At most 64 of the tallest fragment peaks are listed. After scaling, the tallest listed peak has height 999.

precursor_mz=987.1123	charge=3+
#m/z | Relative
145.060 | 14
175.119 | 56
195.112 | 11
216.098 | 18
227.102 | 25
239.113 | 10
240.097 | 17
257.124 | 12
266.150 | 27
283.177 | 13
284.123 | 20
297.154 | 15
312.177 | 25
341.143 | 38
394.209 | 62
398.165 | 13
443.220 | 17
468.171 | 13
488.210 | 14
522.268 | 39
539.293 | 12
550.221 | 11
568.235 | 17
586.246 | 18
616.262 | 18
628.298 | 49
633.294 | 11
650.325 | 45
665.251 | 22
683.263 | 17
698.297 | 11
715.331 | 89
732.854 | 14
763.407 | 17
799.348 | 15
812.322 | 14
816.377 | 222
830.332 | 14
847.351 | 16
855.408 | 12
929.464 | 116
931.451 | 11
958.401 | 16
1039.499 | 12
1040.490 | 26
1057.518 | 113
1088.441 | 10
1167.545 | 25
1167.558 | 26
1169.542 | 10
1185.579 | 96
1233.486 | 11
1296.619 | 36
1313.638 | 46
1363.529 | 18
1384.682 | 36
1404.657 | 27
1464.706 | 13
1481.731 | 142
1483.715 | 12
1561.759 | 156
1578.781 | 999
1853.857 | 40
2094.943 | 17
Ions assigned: 145.06 [b2]; 175.12 [y1]; 195.11 [int PP]; 216.10 [b3]; 227.10 [int PE]; 257.12 [int QQ]; 266.15 [int PPA]; 284.12 [int GPE]; 297.15 [int PAQ]; 312.18 [y2]; 341.14 [int PEN]; 394.21 [int PPAQ]; 398.17 [int GPEN]; 443.22 [y3]; 488.21 [int PENF]; 522.27 [int PPAQQ]; 568.24 [b7-H2O]; 586.25 [b7]; 628.30 [y5]; 650.33 [int PPAQQQ]; 683.26 [b8-NH3]; 698.30 [y6-NH3]; 715.33 [y6]; 732.85 [y13-NH3++]; 799.35 [y7-NH3]; 816.38 [y7]; 830.33 [b9-NH3]; 847.35 [b9]; 855.41 [y15++]; 929.46 [y8]; 1040.49 [y9-NH3]; 1057.52 [y9]; 1088.44 [b11-H2O]; 1167.56 [y10-H2O]; 1185.58 [y10]; 1233.49 [b13-NH3]; 1296.62 [y11-NH3]; 1313.64 [y11]; 1363.53 [b14-H2O]; 1384.68 [y12]; 1464.71 [y13-NH3]; 1481.73 [y13]; 1561.76 [y14-NH3]; 1578.78 [y14]; 1853.86 [y17]; 2094.94 [y19-H2O]
Call: SGASGPENFQMGSMPPAQQQITSGQMHR, secure, 99%
Chemical formula: C121H191N39O42S3
Calculated mass: 2958.3171 Da
Error: -0.7 ppm
Bond coverage: 19 of 27
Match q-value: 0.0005
Neutral mass: 2958.315 Da
Order not fixed by the main ion series: S1-G2, S4-E7, N8-F9, Q10-M11, G12-S13, G24-Q25

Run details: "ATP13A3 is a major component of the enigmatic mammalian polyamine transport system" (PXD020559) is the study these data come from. Biological source: Cricetulus griseus. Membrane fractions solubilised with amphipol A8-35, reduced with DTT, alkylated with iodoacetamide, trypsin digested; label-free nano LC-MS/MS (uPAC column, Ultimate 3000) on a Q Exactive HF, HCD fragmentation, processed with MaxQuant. Recorded for this sample: strain: CHO cells; material: cells; extract: membrane fraction. The peptides come from proteins digested with trypsin. Tandem mass spectra were obtained on Q Exactive HF. Processing: isotope clusters collapsed and converted to charge 1; other peaks left as measured.